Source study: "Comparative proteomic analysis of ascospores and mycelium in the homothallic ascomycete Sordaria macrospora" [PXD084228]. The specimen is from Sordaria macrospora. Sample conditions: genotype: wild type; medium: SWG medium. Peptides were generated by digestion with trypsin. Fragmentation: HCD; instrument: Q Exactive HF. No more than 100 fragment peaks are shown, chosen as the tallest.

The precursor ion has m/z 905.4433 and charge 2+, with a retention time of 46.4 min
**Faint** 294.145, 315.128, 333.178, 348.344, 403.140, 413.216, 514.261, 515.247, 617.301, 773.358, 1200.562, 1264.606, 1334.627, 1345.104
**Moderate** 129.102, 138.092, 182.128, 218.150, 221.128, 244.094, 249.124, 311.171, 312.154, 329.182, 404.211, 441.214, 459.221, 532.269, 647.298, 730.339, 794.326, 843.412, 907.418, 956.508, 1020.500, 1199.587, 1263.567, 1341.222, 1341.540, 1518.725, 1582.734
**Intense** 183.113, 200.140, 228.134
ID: QVTFANELIM[+15.9949]DQADAK
Confidence: high
Could also be: -
Elemental formula: C77H124N20O28S; Mass error: +5.8 ppm; Order not shown by the fragments: Q1-V2, N6-E7, A15-K16
Ions assigned:
m/z 218.150: y2
m/z 333.178: y3
m/z 404.211: y4
m/z 532.269: y5
m/z 647.298: y6
m/z 794.326: y7
m/z 907.418: y8
m/z 1020.500: y9
m/z 1263.567: y11
m/z 1334.627: y12
m/z 1582.734: y14
m/z 228.134: b2
m/z 329.182: b3
m/z 129.102: y1-18
m/z 514.261: y5-18
m/z 515.247: y5-17
m/z 730.339: y7-64
m/z 956.508: y9-64
m/z 1199.587: y11-64
m/z 311.171: b3-18
m/z 312.154: b3-17
m/z 459.221: b4-17
m/z 773.358: b7-17
m/z 200.140: a2
m/z 221.128: TF-28 internal
m/z 244.094: NE internal
m/z 249.124: TF internal
m/z 315.128: ANE internal